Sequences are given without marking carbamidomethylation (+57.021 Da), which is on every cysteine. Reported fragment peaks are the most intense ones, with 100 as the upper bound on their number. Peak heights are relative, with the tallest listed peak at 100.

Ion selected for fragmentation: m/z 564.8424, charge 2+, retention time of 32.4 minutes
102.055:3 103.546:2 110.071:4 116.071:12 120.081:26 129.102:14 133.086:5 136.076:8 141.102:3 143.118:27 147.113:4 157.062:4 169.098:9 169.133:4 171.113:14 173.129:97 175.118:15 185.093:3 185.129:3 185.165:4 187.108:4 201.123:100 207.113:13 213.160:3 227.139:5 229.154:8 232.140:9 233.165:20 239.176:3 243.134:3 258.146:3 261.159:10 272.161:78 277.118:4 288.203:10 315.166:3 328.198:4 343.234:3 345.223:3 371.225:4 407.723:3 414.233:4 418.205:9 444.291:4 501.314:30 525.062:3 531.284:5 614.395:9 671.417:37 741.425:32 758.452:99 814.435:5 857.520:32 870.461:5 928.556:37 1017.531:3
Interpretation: SLAVSGLGVIGR
Certainty: almost certain, 99%
Bond coverage: 10 of 11; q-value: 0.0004; From protein: DNA topoisomerase 2-beta (TOP2B, Q02880); Taxon: Homo sapiens; Measured neutral mass: 1127.670 Da; Order not fixed by the main ion series: S1-L2
Matched peaks:
* 143.12 = internal AV-CO
* 169.10 = internal VS-H2O
* 171.11 = internal AV
* 173.13 = a2
* 175.12 = y1
* 185.13 = internal LA
* 185.17 = internal VI-CO
* 187.11 = internal VS
* 201.12 = b2
* 213.16 = internal VI
* 232.14 = y2
* 258.15 = internal AVS
* 272.16 = b3
* 315.17 = internal AVSG
* 328.20 = y3-NH3
* 343.23 = a4
* 345.22 = y3
* 371.23 = b4
* 444.29 = y4
* 501.31 = y5
* 614.40 = y6
* 671.42 = y7
* 741.43 = y8-NH3
* 758.45 = y8
* 857.52 = y9
* 928.56 = y10
Probable second peptide in the scan: IFEPILGEGR [z=2] - b2 261.16, y4 418.21, y5 531.28, y8 870.46, y9 1017.53

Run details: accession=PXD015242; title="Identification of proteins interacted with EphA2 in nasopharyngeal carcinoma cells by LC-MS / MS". The origin of the sample is Homo sapiens. The peptides come from proteins digested with trypsin. Instrument = Q Exactive; fragmentation = HCD.